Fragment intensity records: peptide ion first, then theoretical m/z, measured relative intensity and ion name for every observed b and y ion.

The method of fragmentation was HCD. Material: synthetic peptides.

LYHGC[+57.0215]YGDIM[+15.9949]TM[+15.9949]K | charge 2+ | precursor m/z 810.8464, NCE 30
147.113 11 y1
294.148 11 y2
395.196 20 y3
414.214 100 b3
471.235 18 b4
483.692 6 b8++
542.231 7 y4
631.266 20 b5
655.315 24 y5
672.773 97 y11++
754.304 9 y12++
794.329 9 b6
827.364 8 y7
851.350 8 b7
966.377 37 b8
990.427 10 y8
1079.462 50 b9
1150.458 8 y9
1207.479 33 y10
1226.497 7 b10

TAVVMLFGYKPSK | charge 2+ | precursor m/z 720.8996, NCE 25
147.113 8 y1
173.092 52 b2
234.145 6 y2
272.160 100 b3
331.198 72 y3
371.229 47 b4
413.727 1 y7++
459.293 22 y4
470.269 3 y8++
502.269 32 b5
535.789 11 y9++
585.323 37 y10++
615.353 27 b6
622.356 12 y5
634.857 52 y11++
647.847 1 b12++
670.376 8 y12++
679.377 69 y6
762.422 11 b7
819.443 7 b8
826.446 89 y7
939.530 60 y8
982.507 9 b9
1070.570 78 y9
1110.602 4 b10
1169.639 48 y10
1207.654 2 b11
1268.707 10 y11
1294.686 3 b12
1339.744 1 y12

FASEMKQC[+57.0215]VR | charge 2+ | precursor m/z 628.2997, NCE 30
175.119 18 y1
219.113 36 b2
274.187 5 y2
306.145 12 b3
345.689 5 y5++
411.210 17 y6++
434.218 17 y3
435.187 10 b4
475.731 10 y7++
519.247 100 y8++
554.766 60 y9++
562.277 51 y4
566.228 2 b5
690.372 50 y5
694.323 2 b6
821.412 50 y6
950.455 18 y7
982.412 2 b8
1037.487 58 y8
1081.480 2 b9
1108.524 7 y9

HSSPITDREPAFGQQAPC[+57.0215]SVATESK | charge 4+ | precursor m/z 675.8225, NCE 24
147.113 1 y1
205.095 1 b4++
225.098 4 b2
234.145 4 y2
261.637 1 b5++
312.130 2 b3
312.161 1 b6++
363.187 1 y3
397.863 1 b11+++
409.183 1 b4
441.205 1 y8++
446.886 3 b12+++
447.725 2 b8++
464.235 3 y4
465.893 9 b13+++
489.732 72 y9++
508.579 9 b14+++
512.246 9 b9++
522.267 2 b5
525.250 9 y10++
535.272 6 y5
551.266 23 b15+++
560.773 2 b10++
574.945 40 b16+++
589.280 2 y11++
596.291 41 b11++
634.341 3 y6
653.309 1 y12++
669.826 66 b12++
698.336 26 b13++
721.373 8 y7
738.342 1 b7
762.365 40 b14++
826.395 34 b15++
839.399 1 y16++
861.913 43 b16++
881.403 5 y8
978.456 100 y9
990.455 1 b18++
1023.485 1 b9
1033.971 1 b19++
1049.493 10 y10
1119.024 1 b21++
1177.552 2 y11

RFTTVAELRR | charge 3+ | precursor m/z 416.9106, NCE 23
166.114 1 y2++
175.119 19 y1
222.656 100 y3++
287.177 2 y4++
303.174 1 b5++
322.696 5 y5++
331.220 2 y2
372.230 1 y6++
444.304 2 y3
473.277 2 y8++
506.272 5 b4
537.806 11 b9++
546.812 10 y9++
573.347 1 y4
605.341 4 b5
676.378 2 b6
805.420 14 b7